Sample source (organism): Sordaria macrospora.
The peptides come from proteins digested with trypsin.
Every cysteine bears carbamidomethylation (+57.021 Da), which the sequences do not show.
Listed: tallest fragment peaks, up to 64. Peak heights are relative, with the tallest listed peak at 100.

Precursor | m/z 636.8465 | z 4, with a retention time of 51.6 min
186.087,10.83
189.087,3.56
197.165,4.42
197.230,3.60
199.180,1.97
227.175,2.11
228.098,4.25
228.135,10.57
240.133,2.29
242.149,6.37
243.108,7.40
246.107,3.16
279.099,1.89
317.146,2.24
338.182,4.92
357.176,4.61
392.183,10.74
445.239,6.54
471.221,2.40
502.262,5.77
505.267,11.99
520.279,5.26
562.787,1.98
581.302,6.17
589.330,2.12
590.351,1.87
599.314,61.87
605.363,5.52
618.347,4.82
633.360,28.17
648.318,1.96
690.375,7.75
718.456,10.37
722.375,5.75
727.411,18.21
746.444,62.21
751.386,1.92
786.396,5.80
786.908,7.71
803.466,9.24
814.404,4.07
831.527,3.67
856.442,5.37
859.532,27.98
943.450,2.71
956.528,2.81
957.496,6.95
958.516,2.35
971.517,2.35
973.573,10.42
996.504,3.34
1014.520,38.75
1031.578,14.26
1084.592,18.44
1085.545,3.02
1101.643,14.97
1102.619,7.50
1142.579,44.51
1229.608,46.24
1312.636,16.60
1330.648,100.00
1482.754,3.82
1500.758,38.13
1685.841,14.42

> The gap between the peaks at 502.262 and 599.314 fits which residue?
The difference is 97.052, which corresponds to proline (P), residue mass 97.053.

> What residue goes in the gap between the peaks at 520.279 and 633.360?
Gap 113.081: leucine or isoleucine (L/I), residue mass 113.084.

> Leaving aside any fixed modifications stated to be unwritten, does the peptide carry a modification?
No reportable modification.

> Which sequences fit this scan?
{"KIDYLLLNAGITSGAGTEKPGPGGSK": 0.99}

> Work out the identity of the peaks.
y15 1330.648; b6 746.444; y7 599.314; y14 1229.608; y13 1142.579; y11 1014.520; y17 1500.758; b5 633.360; b7 859.532; b10-NH3 1084.592; y8 727.411; y15-H2O 1312.636; b10 1101.643; y19 1685.841; int IDYL 505.267; int NA 186.087; int IDY 392.183; int LN 228.135; b8 973.573; int NAG 243.108; y10 957.496; y5 445.239; int AGI 242.149; y7-H2O 581.302; y18²⁺ 786.396; y6 502.262; y16²⁺ 722.375; a5 605.363; y9 856.442; b4 520.279; int TSG-H2O 228.098; y17-H2O 1482.754; a7 831.527; int TS 189.087; y11-H2O 996.504; int TSG 246.107; y12 1085.545; int TSGA 317.146; int LL 227.175; y13-H2O²⁺ 562.787; int LL-CO 199.180; int DY 279.099
Probably mixed in: GLDALITKADAGK/2 at m/z 636.86, with b4 357.176; y6 589.330; y7 690.375; y8 803.466